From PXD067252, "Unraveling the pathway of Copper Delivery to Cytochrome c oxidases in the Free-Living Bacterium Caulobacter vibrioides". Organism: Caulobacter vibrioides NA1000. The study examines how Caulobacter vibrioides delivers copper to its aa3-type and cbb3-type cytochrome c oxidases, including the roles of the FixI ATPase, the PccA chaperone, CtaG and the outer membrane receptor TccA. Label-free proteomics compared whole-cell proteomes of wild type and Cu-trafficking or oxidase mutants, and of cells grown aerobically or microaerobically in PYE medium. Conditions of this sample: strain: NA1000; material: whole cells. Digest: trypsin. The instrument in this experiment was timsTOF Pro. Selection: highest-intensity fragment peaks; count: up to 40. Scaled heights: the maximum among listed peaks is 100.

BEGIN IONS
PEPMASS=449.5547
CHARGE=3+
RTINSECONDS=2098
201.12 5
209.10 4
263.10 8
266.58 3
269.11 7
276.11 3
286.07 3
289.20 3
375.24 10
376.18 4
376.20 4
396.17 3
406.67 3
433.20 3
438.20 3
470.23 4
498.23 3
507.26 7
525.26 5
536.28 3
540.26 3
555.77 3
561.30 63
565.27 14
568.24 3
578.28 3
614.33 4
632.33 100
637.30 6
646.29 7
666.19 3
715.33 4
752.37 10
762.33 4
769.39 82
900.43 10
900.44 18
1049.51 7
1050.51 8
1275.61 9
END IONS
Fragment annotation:
375.24  y3
561.30  y5
632.33  y6
769.39  y7
900.44  y8
507.26  y9 2+
1275.61  y11
715.33  b6
614.33  y6-H2O
752.37  y7-NH3
376.20  y7-H2O 2+
555.77  y10-H2O 2+
201.12  SI internal
209.10  HA internal
263.10  FD internal
269.11  MH internal
Sequences that fit:
  AFDLMHAGESIR | 0.99
Monoisotopic mass: 1345.6449 Da; Precursor mass error: -1.9 ppm; Explained intensity: 75%; Bond coverage: 7 of 11; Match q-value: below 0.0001; Species: Caulobacter vibrioides; Precursor neutral mass: 1345.642 Da